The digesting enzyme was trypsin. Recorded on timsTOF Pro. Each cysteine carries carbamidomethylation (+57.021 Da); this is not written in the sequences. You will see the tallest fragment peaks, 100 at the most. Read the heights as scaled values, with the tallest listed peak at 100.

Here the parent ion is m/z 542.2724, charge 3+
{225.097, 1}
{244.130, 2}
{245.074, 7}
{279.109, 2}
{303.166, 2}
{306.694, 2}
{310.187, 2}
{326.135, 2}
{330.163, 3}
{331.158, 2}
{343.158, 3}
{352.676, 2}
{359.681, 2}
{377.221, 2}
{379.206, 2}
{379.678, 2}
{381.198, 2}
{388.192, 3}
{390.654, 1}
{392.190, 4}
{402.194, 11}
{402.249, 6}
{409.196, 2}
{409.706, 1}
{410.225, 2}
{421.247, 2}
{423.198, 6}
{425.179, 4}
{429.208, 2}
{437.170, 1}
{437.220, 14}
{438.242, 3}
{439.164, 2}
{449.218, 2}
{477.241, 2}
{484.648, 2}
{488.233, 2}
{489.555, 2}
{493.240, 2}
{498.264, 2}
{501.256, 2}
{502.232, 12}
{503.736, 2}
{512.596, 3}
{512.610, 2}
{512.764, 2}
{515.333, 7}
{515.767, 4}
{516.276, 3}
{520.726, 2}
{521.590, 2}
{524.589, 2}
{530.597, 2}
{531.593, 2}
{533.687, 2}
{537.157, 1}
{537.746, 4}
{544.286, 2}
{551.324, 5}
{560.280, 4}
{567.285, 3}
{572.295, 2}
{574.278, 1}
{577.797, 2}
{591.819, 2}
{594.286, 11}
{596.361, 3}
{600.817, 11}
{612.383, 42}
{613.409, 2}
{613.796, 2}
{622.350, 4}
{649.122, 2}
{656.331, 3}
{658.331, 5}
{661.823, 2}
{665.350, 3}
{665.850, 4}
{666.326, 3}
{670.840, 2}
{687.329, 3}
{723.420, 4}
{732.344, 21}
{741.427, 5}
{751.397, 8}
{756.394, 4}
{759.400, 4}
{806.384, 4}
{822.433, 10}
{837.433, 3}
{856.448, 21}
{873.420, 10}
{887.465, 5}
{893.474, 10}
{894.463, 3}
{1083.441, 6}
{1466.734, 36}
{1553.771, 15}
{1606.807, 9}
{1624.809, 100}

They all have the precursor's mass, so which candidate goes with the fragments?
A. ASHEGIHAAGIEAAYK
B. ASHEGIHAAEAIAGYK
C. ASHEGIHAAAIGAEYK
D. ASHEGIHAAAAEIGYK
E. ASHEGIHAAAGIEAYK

ASHEGIHAAEAIAGYK, choice B. Matched b and y ions by option: 12 for A, 18 for B, 13 for C, 12 for D and 12 for E.

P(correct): 99%
Ions assigned:
1624.81,prec
1466.73,y14
732.34,b7
1553.77,y15
502.23,b10²⁺
402.19,b8²⁺
600.82,y12²⁺
594.29,b12²⁺
893.47,y9
822.43,y8
751.40,y7
551.32,y5
658.33,b14²⁺
622.35,y6
515.77,y10²⁺
537.75,b11²⁺
665.85,y13²⁺ M+1
425.18,b4
665.35,y13²⁺
343.16,internal AAEA
656.33,y13-H2O²⁺
438.24,y4
379.21,internal GIHA
591.82,y12-H2O²⁺
303.17,y6-NH3²⁺
Likely also present: EVDEPLVQR/2 at m/z 542.78, with y3 402.25, y4 515.33, y5 612.38, y6 741.43, y7 856.45